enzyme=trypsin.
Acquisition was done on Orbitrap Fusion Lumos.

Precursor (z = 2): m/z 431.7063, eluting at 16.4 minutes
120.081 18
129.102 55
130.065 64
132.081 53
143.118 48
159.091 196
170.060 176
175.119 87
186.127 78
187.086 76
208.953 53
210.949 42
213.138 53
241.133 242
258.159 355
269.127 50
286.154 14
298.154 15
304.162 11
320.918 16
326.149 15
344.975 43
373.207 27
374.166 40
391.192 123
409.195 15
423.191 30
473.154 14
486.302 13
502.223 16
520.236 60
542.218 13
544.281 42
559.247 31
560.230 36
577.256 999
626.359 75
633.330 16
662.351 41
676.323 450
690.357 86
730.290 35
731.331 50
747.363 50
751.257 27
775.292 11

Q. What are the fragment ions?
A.
159.091	immonium W
175.119	y1+
258.159	a2+
286.154	b2+
304.162	y2+
374.166	y3-NH3+
391.192	y3+
423.191	precursor-NH3++
502.223	y4-H2O+
520.236	y4+
559.247	b5+
560.230	y5-NH3+
577.256	y5+
676.323	y6+

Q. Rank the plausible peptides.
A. WVGESER - 99%

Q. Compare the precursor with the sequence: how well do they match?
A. The m/z calculates to 431.7063, so the error is 0.0 ppm.